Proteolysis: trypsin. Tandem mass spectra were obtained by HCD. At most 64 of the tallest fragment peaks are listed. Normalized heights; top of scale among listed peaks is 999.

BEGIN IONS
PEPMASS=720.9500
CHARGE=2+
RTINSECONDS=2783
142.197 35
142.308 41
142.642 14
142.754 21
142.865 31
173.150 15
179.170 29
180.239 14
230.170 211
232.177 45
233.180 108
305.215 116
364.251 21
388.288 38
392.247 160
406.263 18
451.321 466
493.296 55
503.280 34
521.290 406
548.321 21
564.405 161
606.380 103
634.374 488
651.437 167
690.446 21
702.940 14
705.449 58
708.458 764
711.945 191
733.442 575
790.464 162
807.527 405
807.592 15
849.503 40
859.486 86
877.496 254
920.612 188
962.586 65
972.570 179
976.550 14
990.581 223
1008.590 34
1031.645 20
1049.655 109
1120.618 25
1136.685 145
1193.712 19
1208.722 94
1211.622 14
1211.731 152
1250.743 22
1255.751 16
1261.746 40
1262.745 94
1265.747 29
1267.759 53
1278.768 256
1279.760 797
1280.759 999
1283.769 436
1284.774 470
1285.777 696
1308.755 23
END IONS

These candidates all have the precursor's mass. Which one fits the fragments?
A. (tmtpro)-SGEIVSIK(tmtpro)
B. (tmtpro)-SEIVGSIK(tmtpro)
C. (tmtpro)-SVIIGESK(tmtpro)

Choice B, (tmtpro)-SEIVGSIK(tmtpro). Series b and y, matched ions: 8 for A, 14 for B and 4 for C.

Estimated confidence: confident
Ion assignments: [(451.321, "y1"), (564.405, "y2"), (651.437, "y3"), (708.458, "y4"), (807.527, "y5"), (920.612, "y6"), (1049.655, "y7"), (392.247, "b1"), (521.290, "b2"), (634.374, "b3"), (733.442, "b4"), (790.464, "b5"), (877.496, "b6"), (990.581, "b7"), (690.446, "y4-18"), (1031.645, "y7-18"), (503.280, "b2-18"), (859.486, "b6-18"), (972.570, "b7-18"), (364.251, "a1"), (493.296, "a2"), (606.380, "a3"), (705.449, "a4"), (849.503, "a6"), (962.586, "a7"), (711.945, "precursor-18(2+)"), (305.215, "whole tag")]